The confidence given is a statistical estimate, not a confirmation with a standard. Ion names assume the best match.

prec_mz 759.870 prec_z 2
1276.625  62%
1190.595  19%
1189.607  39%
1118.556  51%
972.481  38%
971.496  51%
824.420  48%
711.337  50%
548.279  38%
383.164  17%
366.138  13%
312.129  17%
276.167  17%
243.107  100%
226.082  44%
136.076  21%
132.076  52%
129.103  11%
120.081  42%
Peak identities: 243.11 -> b2 | 1276.63 -> y11 | 971.50 -> y8 | 1118.56 -> y9 | 711.34 -> y6 | 824.42 -> y7 | 226.08 -> b2-17 | 120.08 -> Imm-F | 1189.61 -> y10 | 548.28 -> y5 | 136.08 -> Imm-Y | 276.17 -> y2 | 312.13 -> b3-18 | 383.16 -> b4-18
Best hit: NQSAFFLYSNATR 99%
PTMs: none; Molecular formula: C68H99N19O21; Monoisotopic mass: 1517.7263 Da; Explained intensity: 82%; Source protein: HMG box domain-containing protein (THAPSDRAFT_36592, B8LC25); Neutral mass: 1517.725 Da; Residues whose order the peaks leave open: N1-Q2, S9-A11, T12-R13

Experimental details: Experimental condition: organism: Thalassiosira pseudonana; strain: CCMP1335; material: whole cells; treatment: zinc added (no cobalt); time: log phase; medium: EDTA-buffered trace metal seawater medium. Protein cleavage by trypsin. The peptides were measured on Q Exactive.